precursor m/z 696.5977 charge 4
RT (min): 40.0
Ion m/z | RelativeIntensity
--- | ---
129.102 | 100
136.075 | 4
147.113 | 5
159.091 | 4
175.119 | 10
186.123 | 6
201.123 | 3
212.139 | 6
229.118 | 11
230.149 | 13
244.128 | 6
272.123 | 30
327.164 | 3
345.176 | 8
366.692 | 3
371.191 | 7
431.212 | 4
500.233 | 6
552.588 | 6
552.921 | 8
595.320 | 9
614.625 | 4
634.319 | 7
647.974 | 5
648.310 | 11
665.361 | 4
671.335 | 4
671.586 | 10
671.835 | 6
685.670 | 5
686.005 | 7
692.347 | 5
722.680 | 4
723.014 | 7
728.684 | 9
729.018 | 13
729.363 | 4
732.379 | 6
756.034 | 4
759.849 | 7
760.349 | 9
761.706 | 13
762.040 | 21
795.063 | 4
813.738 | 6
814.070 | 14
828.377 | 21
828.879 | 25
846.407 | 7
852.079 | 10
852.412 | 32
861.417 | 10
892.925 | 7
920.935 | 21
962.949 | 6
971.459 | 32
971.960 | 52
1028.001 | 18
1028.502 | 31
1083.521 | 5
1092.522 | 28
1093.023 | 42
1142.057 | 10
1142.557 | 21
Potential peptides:
  TKDGVVEITGKHEERQDEHGYISR, probability 0.99
PTMs: none; Elemental formula: C117H187N37O42; Monoisotopic mass: 2782.3634 Da; Backbone bonds with an ion: 14 of 23; Protein match: Heat shock protein beta-1 (HSPB1, P04792); Protein's organism: Homo sapiens; Measured neutral mass: 2782.362 Da
Peaks accounted for:
136.075 → imm Y
175.119 → y1
212.139 → b2-H2O
230.149 → b2
272.123 → internal DGV
327.164 → b3-H2O
345.176 → b3
366.692 → y6^2
371.191 → internal DGVV
431.212 → y7^2
552.588 → y13^3
552.921 → y13^3 13C
595.320 → y5
647.974 → y16^3
648.310 → y16^3 13C
671.335 → y23^4
671.586 → y23^4 13C
671.835 → y23^4 13C2
685.670 → y17^3
686.005 → y17^3 13C
728.684 → y18^3
729.018 → y18^3 13C
732.379 → y6
759.849 → y12^2
760.349 → y12^2 13C
761.706 → y19^3
762.040 → y19^3 13C
813.738 → y21^3
814.070 → y21^3 13C
828.377 → y13^2
828.879 → y13^2 13C
852.079 → y22^3
861.417 → y7
920.935 → y15^2
962.949 → y16-NH3^2
971.459 → y16^2
971.960 → y16^2 13C
1028.001 → y17^2
1028.502 → y17^2 13C
1083.521 → y18-H2O^2
1092.522 → y18^2
1093.023 → y18^2 13C
1142.057 → y19^2
1142.557 → y19^2 13C

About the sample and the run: The sample was obtained from Homo sapiens. Recorded for this sample: clinical group: histologically normal; time: fetal; material: heart; extract: basic reversed-phase peptide fractionation; method: basic reversed-phase fractionation, LTQ Orbitrap Elite; fraction: 07. Cleaved with trypsin. These are HCD spectra.